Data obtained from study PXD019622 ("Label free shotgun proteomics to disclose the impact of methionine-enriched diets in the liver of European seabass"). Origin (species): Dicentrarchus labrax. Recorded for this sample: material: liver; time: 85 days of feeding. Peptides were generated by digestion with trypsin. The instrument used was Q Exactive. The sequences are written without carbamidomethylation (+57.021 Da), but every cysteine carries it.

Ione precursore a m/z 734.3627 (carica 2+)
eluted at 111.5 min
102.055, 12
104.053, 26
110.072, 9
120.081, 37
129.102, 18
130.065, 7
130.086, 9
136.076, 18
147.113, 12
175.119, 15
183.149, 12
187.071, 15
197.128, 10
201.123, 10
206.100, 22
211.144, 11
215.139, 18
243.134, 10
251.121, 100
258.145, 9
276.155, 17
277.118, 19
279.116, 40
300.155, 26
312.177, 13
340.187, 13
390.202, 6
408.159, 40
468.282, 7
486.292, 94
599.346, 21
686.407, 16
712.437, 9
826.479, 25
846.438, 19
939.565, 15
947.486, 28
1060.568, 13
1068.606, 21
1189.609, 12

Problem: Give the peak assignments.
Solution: immonium E at 102.055 | immonium M at 104.053 | immonium F at 120.081 | y1-H2O at 129.102 | y1-NH3 at 130.086 | y1 at 147.113 | int. LP-CO at 183.149 | int. LT-H2O at 197.128 | int. SL at 201.123 | int. LP at 211.144 | int. LT at 215.139 | int. EL at 243.134 | a2 at 251.121 | y2-H2O at 258.145 | y2 at 276.155 | int. FE at 277.118 | b2 at 279.116 | int. PLE at 340.187 | int. FEL at 390.202 | b3 at 408.159 | y4-H2O at 468.282 | y4 at 486.292 | y6 at 686.407 | y7 at 846.438 | y8 at 947.486 | y9 at 1060.568 | y10 at 1189.609

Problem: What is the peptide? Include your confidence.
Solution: {"MFELTCSLPLEK": "99%"}

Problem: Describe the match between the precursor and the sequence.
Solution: The m/z calculates to 734.3647, so the error is -2.8 ppm.

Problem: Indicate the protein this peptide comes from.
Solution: Dysferlin, limb girdle muscular dystrophy 2B (autosomal recessive) (dysf, A0A8C4H4J8), residues 1684 to 1695.

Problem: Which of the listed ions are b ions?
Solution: b2 and b3.